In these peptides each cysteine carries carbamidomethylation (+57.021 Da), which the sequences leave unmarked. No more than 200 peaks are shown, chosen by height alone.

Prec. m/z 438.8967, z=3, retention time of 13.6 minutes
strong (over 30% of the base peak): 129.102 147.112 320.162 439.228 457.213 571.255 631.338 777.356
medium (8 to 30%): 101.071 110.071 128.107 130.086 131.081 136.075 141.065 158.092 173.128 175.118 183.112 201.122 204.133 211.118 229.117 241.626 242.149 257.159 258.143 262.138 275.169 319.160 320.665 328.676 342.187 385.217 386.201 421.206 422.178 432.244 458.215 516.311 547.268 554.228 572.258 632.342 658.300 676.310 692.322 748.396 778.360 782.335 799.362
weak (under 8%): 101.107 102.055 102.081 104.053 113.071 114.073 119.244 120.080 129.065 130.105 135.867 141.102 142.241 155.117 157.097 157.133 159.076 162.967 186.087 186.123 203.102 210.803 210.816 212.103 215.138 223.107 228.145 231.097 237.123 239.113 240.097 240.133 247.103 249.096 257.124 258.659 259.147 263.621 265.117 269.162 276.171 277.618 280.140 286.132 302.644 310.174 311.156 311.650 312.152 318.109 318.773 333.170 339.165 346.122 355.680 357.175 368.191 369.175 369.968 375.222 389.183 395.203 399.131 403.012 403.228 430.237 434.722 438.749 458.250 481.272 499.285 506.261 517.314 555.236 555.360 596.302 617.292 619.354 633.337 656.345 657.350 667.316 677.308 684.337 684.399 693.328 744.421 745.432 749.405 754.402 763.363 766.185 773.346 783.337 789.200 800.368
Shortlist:
* ARNDNLDLQQK [firm, 99%]
Modifications: none
Calculated monoisotopic mass: 1313.6688 Da
Precursor mass error: -0.4 ppm
Explained intensity: 44%
From protein: Major antigen-like (LOC116302485, A0A6P8ILG1)
Position in protein: 1345-1355
Measured neutral mass: 1313.668 Da
Assignments:
ion	m/z
b5+	571.255
y5+	631.338
y1-H2O+	129.102
b4+	457.213
y1+	147.112
y4+	516.311
y3-NH3+	386.201
y2-NH3+	258.143
b5+ isotope	572.258
y1-NH3+	130.086
b7-NH3+	782.335
y3-H2O+	385.217
y2+	275.169
imm. Q	101.071
b5-NH3+	554.228
y5+ isotope	632.342
y2-H2O+	257.159
b4+ isotope	458.215
b7+	799.362
b3+	342.187
b2-NH3+	211.118
y3+	403.228
internal DLQ	357.175
y4+ isotope	517.314
b5++	286.132
b7-NH3+ isotope	783.337
b6+	684.337
y4-NH3+	499.285
b5-NH3++	277.618
b6-NH3+	667.316
a6+	656.345
y4++	258.659
b7+ isotope	800.368
y6+	744.421
b2+	228.145
a6+ isotope	657.350
y2-NH3+ isotope	259.147
b5-NH3+ isotope	555.236
y2+ isotope	276.171
y1-H2O+ isotope	130.105
imm. K	101.107

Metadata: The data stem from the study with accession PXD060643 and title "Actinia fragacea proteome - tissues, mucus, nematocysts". Sample source (organism): Actinia fragacea. Sample details: extract: SDT buffer protein extract, trypsin digest. Enzymatic digestion was performed using trypsin. Which instrument? Q Exactive HF.